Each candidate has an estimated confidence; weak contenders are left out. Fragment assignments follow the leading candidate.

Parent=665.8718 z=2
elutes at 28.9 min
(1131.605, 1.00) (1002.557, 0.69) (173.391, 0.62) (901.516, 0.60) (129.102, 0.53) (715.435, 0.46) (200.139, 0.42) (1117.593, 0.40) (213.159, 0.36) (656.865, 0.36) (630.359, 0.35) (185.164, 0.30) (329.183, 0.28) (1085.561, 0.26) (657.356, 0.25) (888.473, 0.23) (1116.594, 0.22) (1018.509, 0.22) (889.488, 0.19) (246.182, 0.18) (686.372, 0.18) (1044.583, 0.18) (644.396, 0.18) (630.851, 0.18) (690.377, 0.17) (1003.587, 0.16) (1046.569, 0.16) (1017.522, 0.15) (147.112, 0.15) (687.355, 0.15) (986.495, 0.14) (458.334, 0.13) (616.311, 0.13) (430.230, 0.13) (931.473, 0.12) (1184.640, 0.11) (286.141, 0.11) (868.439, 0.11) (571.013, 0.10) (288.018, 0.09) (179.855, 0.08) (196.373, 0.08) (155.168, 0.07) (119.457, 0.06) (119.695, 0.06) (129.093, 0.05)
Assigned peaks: 147.112 [y1 +K], 246.182 [y2 +V], 458.334 [y4 +LV], 644.396 [y6 +AD], 715.435 [y7 +A], 901.516 [y8 +W], 1002.557 [y9 +T], 1131.605 [y10 +E], 630.359 [y11^2+ +K], 200.139 [b2 +AK], 329.183 [b3 +E], 430.230 [b4 +T], 616.311 [b5 +W], 986.495 [b9], 1085.561 [b10 +V], 1184.640 [b11 +V], 129.102 [y1-18], 656.865 [precursor-18^2+], 657.356 [precursor-17^2+], 185.164 [internal LV-28], 213.159 [internal LV]
Candidate: AKETWAADLVVK [0.99]
Chemical formula: C61H99N15O18 | Mass error: -0.2 ppm | Intensity explained: 63% | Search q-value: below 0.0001 | Protein: Alanine dehydrogenase 1 (ald, A0A0D8FYF4) | Residues: 63-74 | Taxon: Ferrimicrobium acidiphilum | Specificity: one end was not made by the enzyme | Order taken from the database: A7-D8

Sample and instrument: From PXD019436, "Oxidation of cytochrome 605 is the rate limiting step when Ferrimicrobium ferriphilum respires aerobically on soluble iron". Organism: Ferrimicrobium acidiphilum DSM 19497. Sample conditions: run type: fraction series; strain: DSM 19497; material: cells; fraction: basic reverse phase fraction 08. Digestion protease: trypsin. Fragmentation by HCD; spectra measured on Orbitrap Fusion.